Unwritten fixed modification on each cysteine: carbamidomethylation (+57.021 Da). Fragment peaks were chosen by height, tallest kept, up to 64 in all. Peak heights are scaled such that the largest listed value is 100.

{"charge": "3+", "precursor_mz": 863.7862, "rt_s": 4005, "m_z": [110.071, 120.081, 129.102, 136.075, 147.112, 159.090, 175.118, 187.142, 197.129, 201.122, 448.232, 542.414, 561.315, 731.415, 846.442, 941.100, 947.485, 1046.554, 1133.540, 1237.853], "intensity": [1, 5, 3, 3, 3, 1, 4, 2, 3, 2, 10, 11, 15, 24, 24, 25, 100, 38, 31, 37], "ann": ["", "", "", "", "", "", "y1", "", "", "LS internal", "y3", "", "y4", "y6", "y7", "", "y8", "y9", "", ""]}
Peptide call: TKLSEDLADQLTDIVTDAVLCIR
Reliability: fairly high, 90%
Monoisotopic mass: 2588.3367 Da | Precursor error: +0.0 ppm | Matched intensity: 64% | Bond coverage: 7 of 22 | Protein match: T-complex protein 1 subunit zeta (PPAR00522_LOCUS15288, A0A7S0VF85) | Residues: 159-181

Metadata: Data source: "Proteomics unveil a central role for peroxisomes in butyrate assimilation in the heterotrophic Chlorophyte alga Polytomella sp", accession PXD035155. Species: Polytomella sp. SAG 198.80. The sample: strain: SAG 198.80; material: cells; medium: HBP medium with butyrate (1 gC/L); time: exponential growth phase. The digestion used trypsin. Mass spectrometer used: Q Exactive HF.